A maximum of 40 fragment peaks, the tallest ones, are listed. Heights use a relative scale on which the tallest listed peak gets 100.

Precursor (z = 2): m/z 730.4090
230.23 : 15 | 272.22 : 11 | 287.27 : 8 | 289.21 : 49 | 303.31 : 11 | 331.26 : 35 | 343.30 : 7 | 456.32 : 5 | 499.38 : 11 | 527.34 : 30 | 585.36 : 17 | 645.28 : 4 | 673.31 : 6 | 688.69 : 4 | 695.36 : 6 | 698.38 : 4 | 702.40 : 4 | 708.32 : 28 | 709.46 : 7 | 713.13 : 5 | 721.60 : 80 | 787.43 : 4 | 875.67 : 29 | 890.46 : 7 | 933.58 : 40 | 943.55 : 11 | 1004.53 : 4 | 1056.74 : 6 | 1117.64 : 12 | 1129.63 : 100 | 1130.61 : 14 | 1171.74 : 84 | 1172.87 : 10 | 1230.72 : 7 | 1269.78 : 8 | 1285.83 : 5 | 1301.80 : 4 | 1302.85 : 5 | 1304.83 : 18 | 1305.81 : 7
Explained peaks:
m/z 272.22: y2-NH3
m/z 289.21: y2
m/z 303.31: a1
m/z 331.26: b1
m/z 499.38: a3
m/z 527.34: b3
m/z 673.31: y6
m/z 721.60: prec-H2O 2+
m/z 787.43: b5
m/z 933.58: y8
m/z 943.55: b7
m/z 1056.74: b8
m/z 1129.63: y10
m/z 1130.61: y10 isotope
m/z 1171.74: b9
m/z 1172.87: b9 isotope
m/z 1285.83: b10
Putative peptide: [TMT6plex]-TPVPYGVLDNR
Match confidence: 0.99
PTMs: a TMT 6/10/11-plex tag on the N-terminus; Error: +0.1 ppm; Explained intensity: 70%; Backbone bonds with an ion: 7 of 10; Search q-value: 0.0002; Source protein: DNA-directed RNA polymerase subunit (PAPYR_1199, A0ABQ8UWU1); Protein positions: 42-52; Observed mass: 1458.803 Da

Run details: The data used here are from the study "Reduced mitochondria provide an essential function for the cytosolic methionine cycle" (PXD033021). The biological source of the sample is Paratrimastix pyriformis. The sample: material: cells; tmt channels: differential centrifugation subcellular fractions (LOPIT). Proteolytic enzyme: trypsin. Instrument and fragmentation method: Orbitrap Fusion, CID. Fragments were measured at unit resolution, so match them within 0.5 m/z.